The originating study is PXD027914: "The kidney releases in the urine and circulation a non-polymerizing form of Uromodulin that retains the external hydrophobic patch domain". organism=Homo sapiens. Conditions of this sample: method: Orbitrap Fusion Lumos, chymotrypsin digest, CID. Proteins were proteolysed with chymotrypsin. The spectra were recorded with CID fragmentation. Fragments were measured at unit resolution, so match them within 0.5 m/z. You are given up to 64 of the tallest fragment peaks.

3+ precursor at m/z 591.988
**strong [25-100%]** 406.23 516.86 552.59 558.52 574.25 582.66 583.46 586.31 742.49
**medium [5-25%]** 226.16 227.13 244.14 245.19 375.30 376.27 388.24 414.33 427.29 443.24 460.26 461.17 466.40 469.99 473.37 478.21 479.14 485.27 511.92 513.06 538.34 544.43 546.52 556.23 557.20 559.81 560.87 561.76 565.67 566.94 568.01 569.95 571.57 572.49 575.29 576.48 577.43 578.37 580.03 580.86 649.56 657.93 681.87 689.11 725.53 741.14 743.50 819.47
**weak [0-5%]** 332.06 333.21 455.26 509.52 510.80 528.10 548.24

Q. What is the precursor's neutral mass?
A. Mass (neutral) 1772.942 Da, computed as (m/z − 1.00728) × 3.

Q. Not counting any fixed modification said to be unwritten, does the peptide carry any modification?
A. Affirmative: carbamidomethylation on C9.

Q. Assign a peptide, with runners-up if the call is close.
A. KIRSKEGRC(+57.02)AQPSRT
Confidence in the match: secure
Close rivals: n/a

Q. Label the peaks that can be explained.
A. 558.52 is b9 2+ | 516.86 is y9 2+ | 586.31 is precursor-H2O 3+ | 552.59 is b14 3+ | 742.49 is b6 | 478.21 is b8 2+ | 689.11 is y12 2+ | 657.93 is b11 2+ | 460.26 is y4 | 819.47 is y7 | 743.50 is b6 isotope | 443.24 is y4-NH3 | 485.27 is b4

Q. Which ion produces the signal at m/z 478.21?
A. Assignment for m/z 478.21: b8 2+, i.e. the first 8 residues (KIRSKEGR), charge 2+.

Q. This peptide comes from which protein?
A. Urokinase-type plasminogen activator (PLAU, P00749), residues 280 to 294.

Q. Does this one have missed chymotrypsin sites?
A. None were missed.